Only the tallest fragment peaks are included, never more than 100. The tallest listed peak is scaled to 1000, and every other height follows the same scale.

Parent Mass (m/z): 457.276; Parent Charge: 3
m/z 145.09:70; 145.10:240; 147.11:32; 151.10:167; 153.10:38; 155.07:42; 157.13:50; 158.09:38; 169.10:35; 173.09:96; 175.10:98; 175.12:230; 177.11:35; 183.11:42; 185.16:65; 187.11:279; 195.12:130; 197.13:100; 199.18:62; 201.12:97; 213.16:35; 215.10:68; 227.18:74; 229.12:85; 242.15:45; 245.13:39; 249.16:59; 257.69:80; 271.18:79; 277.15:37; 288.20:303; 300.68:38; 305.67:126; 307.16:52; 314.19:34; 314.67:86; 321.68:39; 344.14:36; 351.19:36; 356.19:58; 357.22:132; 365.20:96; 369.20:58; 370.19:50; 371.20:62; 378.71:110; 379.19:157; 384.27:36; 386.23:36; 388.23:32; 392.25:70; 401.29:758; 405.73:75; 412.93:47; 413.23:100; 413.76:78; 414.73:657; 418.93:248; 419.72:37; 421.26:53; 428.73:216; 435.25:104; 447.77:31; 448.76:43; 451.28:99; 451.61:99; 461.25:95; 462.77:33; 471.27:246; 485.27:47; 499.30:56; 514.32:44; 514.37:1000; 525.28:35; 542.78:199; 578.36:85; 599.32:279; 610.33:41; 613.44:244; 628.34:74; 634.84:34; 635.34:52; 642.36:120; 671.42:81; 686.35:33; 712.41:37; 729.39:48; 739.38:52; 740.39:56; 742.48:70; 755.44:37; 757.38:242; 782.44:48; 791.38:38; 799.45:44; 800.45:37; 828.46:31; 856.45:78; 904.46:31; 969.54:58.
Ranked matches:
  DVRKEEVLILR (confidence 0.99)
Mods: none
Chemical formula: C60H108N18O18
Bonds covered: 10 of 10
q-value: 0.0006
Taxon: Homo sapiens
Precursor neutral mass: 1368.806 Da
Assignments:
y1-NH3: 158.09
y1: 175.12
int VL-CO: 185.16
a2: 187.11
int LI-CO: 199.18
int EV-CO: 201.12
int VL: 213.16
b2: 215.10
int LI: 227.18
int EV: 229.12
y4^2: 257.69
y2-NH3: 271.18
y2: 288.20
b5-H2O^2: 305.67
b5^2: 314.67
b6-H2O^2: 370.19
b3: 371.20
b6^2: 379.19
y3: 401.29
y10^3: 418.93
b7-H2O^2: 419.72
b7^2: 428.73
prec-H2O^3: 451.28
prec-NH3^3: 451.61
b8^2: 485.27
b4: 499.30
y4: 514.37
y9^2: 578.36
b5-H2O: 610.33
y5: 613.44
b5: 628.34
a6: 729.39
b6-H2O: 739.38
y6: 742.48
b6: 757.38
a7: 828.46
b7: 856.45
b8: 969.54

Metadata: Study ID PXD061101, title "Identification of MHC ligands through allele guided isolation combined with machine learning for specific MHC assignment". The sample analysed here came from Homo sapiens. Sample conditions: strain: LP-1; material: cell line MHC class I immunopeptides; extract: sequential acetonitrile elution (mix). Digestion enzyme: none used. Instrument used: Q Exactive. Fragmentation used: HCD.